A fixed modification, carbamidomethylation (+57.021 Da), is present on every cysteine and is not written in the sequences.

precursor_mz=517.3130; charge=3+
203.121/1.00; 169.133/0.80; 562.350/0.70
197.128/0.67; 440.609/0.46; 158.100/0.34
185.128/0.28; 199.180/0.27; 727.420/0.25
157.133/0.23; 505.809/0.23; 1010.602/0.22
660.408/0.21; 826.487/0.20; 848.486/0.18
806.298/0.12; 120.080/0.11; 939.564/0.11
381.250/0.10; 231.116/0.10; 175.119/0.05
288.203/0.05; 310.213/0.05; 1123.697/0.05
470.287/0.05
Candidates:
* MVPVIALVGRPNVGK | 90%
Molecular formula: C70H124N20O17S; Calculated mass: 1548.9174 Da; Mass error: -0.2 ppm; Intensity explained: 83%; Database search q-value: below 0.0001; Neutral mass: 1548.917 Da; Order not shown by the fragments: M1-V2, P3-V4, G9-K15
Identified fragments: a2 (203.12), int. VP-CO (169.13), y11(2+) (562.35), int. VP (197.13), y13(3+) (440.61), int. IA (185.13), y7 (727.42), int. IA-CO (157.13), y10(2+) (505.81), y10 (1010.60), y13(2+) (660.41), y8 (826.49), y9 (939.56), int. PVIA (381.25), b2 (231.12), int. PVI (310.21), y11 (1123.70), y9(2+) (470.29)

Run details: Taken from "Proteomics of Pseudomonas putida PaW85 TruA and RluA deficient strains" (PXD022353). Species of origin: Pseudomonas putida KT2440. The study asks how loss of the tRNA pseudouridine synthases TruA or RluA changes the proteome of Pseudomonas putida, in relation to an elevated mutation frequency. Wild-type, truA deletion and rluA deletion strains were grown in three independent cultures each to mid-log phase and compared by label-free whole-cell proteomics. Experimental condition: strain: PaW85 (KT2440 isogenic); material: whole cells; genotype: rluA deletion; medium: M9 glucose + casamino acids; time: mid-log phase. Cleavage enzyme: trypsin. Instrument of acquisition: LTQ Orbitrap XL.